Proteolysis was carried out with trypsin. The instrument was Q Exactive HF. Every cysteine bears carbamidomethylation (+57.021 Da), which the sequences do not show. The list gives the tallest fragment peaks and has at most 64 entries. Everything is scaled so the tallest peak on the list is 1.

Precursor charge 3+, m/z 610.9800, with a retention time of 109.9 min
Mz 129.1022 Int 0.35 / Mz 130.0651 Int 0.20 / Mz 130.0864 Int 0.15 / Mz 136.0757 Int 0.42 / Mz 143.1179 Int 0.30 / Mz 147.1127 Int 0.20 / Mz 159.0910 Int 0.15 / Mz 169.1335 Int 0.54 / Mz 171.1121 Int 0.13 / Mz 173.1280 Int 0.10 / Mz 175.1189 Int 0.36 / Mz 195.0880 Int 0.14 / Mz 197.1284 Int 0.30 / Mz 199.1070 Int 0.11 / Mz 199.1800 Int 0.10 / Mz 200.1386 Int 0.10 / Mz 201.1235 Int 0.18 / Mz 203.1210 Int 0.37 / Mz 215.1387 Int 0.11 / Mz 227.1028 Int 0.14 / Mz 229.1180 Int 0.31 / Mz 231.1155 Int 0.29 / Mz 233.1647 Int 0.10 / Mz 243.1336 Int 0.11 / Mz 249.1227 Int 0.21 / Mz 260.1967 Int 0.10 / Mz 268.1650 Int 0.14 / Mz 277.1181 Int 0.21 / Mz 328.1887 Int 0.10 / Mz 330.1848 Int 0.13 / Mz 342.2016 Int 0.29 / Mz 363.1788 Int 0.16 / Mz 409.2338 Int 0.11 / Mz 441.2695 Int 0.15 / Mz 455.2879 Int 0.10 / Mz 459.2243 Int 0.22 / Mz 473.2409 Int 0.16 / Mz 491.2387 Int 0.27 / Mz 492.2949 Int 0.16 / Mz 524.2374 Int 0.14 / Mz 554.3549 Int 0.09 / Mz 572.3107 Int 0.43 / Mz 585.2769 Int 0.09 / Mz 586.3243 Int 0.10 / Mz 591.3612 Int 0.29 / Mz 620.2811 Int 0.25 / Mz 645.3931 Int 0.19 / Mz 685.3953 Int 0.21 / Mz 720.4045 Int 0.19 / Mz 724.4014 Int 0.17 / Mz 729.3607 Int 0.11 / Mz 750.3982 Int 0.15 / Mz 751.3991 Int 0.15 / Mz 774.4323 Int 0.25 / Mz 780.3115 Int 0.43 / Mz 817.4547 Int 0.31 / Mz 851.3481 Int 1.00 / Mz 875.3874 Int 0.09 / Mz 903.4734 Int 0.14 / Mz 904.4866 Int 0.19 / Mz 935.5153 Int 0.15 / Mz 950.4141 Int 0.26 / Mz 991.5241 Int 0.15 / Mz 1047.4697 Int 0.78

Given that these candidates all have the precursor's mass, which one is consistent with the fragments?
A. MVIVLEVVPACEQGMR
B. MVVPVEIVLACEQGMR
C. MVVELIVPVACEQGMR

Answer: C
The number of matched b and y ions is 10 for A, 8 for B and 14 for C.

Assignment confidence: 99%
Explained peaks: y(7) at 851.3481 | y(9) at 1047.4697 | y(6) at 780.3115 | b(5) at 572.3107 | a(2) at 203.1210 | y(1) at 175.1189 | int(VEL) at 342.2016 | b(2) at 231.1155 | y(4) at 491.2387 | y(8) at 950.4141 | y(5) at 620.2811 | b(4) at 459.2243 | b(6) at 685.3953 | y(3) at 363.1788 | int(VVEL) at 441.2695 | y(9)^2 at 524.2374 | int(PVA) at 268.1650 | b(3) at 330.1848 | int(VVE) at 328.1887 | int(VELI) at 455.2879